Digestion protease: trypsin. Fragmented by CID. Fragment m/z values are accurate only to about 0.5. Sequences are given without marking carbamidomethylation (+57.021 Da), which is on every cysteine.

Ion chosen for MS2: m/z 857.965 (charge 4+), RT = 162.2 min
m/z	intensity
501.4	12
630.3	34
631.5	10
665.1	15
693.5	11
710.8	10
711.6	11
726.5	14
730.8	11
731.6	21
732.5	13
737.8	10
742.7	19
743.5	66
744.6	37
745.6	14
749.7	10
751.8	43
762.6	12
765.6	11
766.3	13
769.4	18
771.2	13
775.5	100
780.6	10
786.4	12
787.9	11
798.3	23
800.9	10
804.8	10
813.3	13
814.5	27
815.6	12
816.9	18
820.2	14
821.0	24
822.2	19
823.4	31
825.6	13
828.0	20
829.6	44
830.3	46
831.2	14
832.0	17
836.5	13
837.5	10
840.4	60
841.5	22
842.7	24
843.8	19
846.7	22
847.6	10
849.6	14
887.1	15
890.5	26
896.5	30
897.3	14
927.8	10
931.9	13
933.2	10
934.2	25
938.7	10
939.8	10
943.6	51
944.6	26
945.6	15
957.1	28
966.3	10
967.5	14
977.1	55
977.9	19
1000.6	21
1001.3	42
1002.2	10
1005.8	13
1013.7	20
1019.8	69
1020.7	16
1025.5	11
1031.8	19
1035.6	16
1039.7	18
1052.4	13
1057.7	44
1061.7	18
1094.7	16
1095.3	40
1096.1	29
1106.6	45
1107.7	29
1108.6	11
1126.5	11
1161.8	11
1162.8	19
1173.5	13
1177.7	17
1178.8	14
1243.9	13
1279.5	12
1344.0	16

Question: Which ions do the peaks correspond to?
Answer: 501.4 -> y5; 630.3 -> y6; 743.5 -> y7; 943.6 -> y9; 1106.6 -> y10; 1177.7 -> y11; 1126.5 -> b19^2+; 751.8 -> b19^3+; 829.6 -> b21^3+; 977.1 -> b25^3+; 1019.8 -> b27^3+; 744.6 -> y7 13C; 944.6 -> y9 13C; 1107.7 -> y10 13C; 1178.8 -> y11 13C

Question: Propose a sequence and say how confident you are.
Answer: M[+15.9949]KDVLQITPHEIKDTLIEMAYSLIEAGLIK
ID confidence: fairly high, 85%
Lower-ranked matches: MKDVLQITPHEIKDTLIEM[+15.9949]AYSLIEAGLIK [very low, 10%]

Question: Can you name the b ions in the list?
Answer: b19, b21, b25 and b27.

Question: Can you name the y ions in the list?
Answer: y5, y6, y7, y9, y10 and y11.

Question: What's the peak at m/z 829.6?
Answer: What appears at m/z 829.6 is b21^3+, namely the first 21 residues (MKDVLQITPHEIKDTLIEMAY), charge 3+.

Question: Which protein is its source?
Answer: EF-hand domain-containing protein (A0A8W8IG65), residues 540 to 569; the same sequence is also encoded elsewhere (other genes: 3).